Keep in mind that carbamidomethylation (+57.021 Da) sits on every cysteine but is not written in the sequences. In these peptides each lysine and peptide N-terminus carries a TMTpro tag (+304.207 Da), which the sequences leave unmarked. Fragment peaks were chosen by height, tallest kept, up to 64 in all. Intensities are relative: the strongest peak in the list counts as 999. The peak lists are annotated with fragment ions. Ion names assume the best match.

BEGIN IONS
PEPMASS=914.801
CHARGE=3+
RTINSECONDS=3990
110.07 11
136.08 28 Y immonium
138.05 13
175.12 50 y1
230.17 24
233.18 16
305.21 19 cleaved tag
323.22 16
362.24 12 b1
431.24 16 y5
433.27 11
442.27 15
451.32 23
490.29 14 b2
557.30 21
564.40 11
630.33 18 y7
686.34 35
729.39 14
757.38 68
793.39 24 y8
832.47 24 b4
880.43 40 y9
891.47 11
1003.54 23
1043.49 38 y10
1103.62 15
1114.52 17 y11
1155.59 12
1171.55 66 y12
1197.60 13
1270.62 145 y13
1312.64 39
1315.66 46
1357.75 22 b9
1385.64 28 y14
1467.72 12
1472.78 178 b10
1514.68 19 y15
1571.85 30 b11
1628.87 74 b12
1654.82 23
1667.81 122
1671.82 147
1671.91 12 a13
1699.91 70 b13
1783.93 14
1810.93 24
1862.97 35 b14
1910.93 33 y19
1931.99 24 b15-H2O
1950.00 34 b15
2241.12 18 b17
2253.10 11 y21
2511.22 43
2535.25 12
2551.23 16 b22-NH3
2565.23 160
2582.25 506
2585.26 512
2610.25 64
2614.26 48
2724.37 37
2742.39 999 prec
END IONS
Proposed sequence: GQWRPLSVEDVGAYSYQAGAAGR (almost certain, 99%)
Elemental formula: C115[13C]7H185N33[15N]2O37
Intensity explained: 49%
Cleavages seen: 15 of 22
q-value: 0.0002
Protein's organism: Rattus norvegicus
Neutral mass: 2741.381 Da
Residues whose order the peaks leave open: W3-R4, P5-V8, G19-G22
Further peaks fit a co-eluting peptide: GAQACVLVFSTTDR, 2+, precursor 914.98. Ions: b2 433.27, b6 891.47, b8 1103.62, y10 1197.60, y13 1467.72

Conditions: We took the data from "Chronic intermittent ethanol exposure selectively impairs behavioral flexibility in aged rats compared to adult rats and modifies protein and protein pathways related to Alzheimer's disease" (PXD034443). Species sampled: Rattus norvegicus. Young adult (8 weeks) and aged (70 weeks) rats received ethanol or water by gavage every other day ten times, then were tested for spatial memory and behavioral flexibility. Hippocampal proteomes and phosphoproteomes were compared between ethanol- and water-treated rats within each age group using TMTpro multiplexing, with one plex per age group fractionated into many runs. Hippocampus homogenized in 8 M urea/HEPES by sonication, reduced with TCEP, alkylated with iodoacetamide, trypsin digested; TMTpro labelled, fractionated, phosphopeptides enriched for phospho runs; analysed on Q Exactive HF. Experimental condition: material: hippocampus; time: aged (70 weeks old at start); tmt mix: ethanol gavage and water gavage rats; fraction: 17. Digestion protease: trypsin. Instrument for these spectra: Q Exactive HF.